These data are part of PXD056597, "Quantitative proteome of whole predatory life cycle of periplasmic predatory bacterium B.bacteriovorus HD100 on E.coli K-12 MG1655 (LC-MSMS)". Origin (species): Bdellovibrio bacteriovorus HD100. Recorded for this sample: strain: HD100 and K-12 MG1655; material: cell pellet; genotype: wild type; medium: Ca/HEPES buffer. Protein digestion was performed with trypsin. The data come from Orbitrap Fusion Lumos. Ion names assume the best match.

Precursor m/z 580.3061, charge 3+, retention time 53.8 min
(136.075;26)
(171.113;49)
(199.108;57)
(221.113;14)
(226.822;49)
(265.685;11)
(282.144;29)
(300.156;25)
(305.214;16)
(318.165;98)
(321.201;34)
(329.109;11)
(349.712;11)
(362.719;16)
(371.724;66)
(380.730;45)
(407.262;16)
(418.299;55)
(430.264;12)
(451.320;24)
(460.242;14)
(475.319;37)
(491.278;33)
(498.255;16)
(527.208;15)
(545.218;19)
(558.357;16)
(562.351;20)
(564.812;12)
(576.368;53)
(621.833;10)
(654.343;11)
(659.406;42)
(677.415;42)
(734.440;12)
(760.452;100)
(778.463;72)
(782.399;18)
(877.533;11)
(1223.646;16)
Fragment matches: 221.113 y2; 318.165 y3; 418.299 b1; 475.319 b2; 576.368 b3; 677.415 b4; 778.463 b5; 877.533 b6; 1223.646 b10; 300.156 y3-18; 498.255 y5-18; 558.357 b3-18; 659.406 b4-18; 760.452 b5-18; 171.113 int(PT-28); 199.108 int(PT); 305.214 whole tag
Candidate sequences:
#1 [TMTpro]-LGTTTVGSSDPTPTT [near certain, 99%]
PTMs: a TMTpro tag on the N-terminus | Calculated mass: 1737.8957 Da | Mass error: +0.4 ppm | Cleavages seen: 9 of 14 | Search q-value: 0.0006 | Order not shown by the fragments: G7-D10, P11-T12